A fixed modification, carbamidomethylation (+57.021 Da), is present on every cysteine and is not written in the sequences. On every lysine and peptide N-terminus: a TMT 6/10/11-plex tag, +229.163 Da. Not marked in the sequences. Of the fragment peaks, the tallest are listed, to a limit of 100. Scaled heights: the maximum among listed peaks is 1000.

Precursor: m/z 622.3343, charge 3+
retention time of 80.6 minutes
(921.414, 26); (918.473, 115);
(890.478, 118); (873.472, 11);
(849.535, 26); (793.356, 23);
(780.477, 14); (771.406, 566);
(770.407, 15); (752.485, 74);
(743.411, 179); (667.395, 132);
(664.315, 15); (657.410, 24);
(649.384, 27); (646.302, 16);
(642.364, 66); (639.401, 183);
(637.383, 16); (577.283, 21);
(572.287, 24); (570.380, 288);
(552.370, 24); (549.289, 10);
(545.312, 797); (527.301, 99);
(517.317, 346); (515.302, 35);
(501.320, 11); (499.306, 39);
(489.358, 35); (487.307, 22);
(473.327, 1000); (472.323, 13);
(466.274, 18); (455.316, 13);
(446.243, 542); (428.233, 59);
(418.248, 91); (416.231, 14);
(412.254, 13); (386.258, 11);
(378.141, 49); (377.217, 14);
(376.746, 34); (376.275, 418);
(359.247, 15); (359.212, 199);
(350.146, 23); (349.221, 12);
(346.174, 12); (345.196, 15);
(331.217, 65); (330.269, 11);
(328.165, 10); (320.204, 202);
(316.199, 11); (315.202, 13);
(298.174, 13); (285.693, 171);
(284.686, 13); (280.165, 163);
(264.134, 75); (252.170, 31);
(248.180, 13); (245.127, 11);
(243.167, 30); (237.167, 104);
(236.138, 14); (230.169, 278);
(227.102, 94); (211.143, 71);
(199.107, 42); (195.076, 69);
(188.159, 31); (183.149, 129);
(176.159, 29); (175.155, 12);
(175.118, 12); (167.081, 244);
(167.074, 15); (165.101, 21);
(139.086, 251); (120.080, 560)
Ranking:
- ESVPEFPLS[Phospho]PPK | very high, 99%
Modified residues: phosphorylation on S9 | Calculated mass: 1863.9789 Da | Error: +1.2 ppm | Intensity explained: 80% | Backbone bonds with an ion: 9 of 11 | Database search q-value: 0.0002 | Protein's organism: Homo sapiens
Peak labels:
376.275  y1
473.327  y2
237.167  y2++
570.380  y3
285.693  y3++
359.212  b1
446.243  b2
545.312  b3
642.364  b4
771.406  b5
918.473  b6
359.247  y1-NH3
455.316  y2-H2O
552.370  y3-H2O
639.401  y4-H3PO4
320.204  y4-H3PO4++
752.485  y5-H3PO4
376.746  y5-H3PO4++
849.535  y6-H3PO4
428.233  b2-H2O
527.301  b3-H2O
331.217  a1
418.248  a2
517.317  a3
743.411  a5
890.478  a6
183.149  int(PL-CO)
199.107  int(PE-CO)
211.143  int(PL)
227.102  int(PE)
245.127  int(FP)
378.141  int(PLS[Phospho])
120.080  immonium F
230.169  intact tag

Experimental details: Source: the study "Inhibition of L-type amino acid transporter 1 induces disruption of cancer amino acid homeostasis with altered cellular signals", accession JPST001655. Origin (species): Homo sapiens. The sample: material: biliary tract cancer cells; strain: KKU-213; time: 30 min; extract: Fe(III)-IMAC phosphopeptide enrichment. Digestion enzyme: trypsin. These spectra were measured on Q Exactive.